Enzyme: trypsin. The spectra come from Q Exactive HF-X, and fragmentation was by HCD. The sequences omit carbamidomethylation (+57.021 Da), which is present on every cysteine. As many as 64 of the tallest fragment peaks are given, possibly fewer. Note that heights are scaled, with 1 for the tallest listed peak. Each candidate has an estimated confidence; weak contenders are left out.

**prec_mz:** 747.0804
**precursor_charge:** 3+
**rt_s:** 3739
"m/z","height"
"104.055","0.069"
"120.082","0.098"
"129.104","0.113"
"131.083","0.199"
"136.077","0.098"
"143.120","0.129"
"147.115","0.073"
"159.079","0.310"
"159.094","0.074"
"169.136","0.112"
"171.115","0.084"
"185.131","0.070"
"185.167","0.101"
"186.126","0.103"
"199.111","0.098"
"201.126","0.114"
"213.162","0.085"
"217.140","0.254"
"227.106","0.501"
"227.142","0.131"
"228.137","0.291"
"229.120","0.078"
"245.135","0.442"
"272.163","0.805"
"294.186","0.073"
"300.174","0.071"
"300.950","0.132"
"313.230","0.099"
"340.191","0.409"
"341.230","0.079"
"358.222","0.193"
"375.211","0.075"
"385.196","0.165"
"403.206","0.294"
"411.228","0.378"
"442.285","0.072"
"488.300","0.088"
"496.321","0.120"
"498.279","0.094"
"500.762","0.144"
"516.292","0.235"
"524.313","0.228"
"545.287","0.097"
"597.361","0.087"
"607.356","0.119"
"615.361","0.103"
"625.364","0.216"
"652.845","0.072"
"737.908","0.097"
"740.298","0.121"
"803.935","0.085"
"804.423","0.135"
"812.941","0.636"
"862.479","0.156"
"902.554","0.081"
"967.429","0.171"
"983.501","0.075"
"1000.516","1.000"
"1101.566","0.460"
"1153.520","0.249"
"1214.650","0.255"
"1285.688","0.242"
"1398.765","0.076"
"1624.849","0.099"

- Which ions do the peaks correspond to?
  y1+ +K (147.115); y2+ +F (294.186); y4+ +NH (545.287); y8+ (1000.516); y8++ (500.762); y9+ +T (1101.566); y10+ +L (1214.650); y11+ +A (1285.688); y12+ +I (1398.765); y14++ +PE (812.941); y15++ +V (862.479); b2+ +SA (159.079); b3+ +L (272.163); b4+ +M (403.206); b5+ +L (516.292); b6+ +V (615.361); y1-H2O+ (129.104); y14-H2O++ (803.935); y14-NH3++ (804.423); b4-H2O+ (385.196); b5-H2O+ (498.279); a2+ (131.083); a4+ (375.211); a5+ (488.300); int(TP-CO) (171.115); int(AL) (185.131); int(LV-CO) (185.167); int(TP) (199.111); int(LV) (213.162); int(LM-CO) (217.140); int(PE) (227.106); int(LM) (245.135); int(PEI) (340.191); int(LML) (358.222); int(PEIA) (411.228); int(PEIAL) (524.313); int(PEIALT) (625.364); Imm-M (104.055); Imm-F (120.082)

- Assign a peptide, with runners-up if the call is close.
  SALMLVPEIALTPQMVNHFK (near certain)

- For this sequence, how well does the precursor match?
  Compared with the calculated m/z (747.0708), the error amounts to +12.9 ppm.

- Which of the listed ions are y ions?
  y1, y2, y4, y8, y9, y10, y11, y12, y14 and y15.

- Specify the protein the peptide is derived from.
  Replication restart protein PriA (priA, A0AAW8R9G9, Carnobacterium divergens), residues 318 to 337; number of other genes with the same peptide: 1.

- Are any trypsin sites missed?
  The peptide contains none.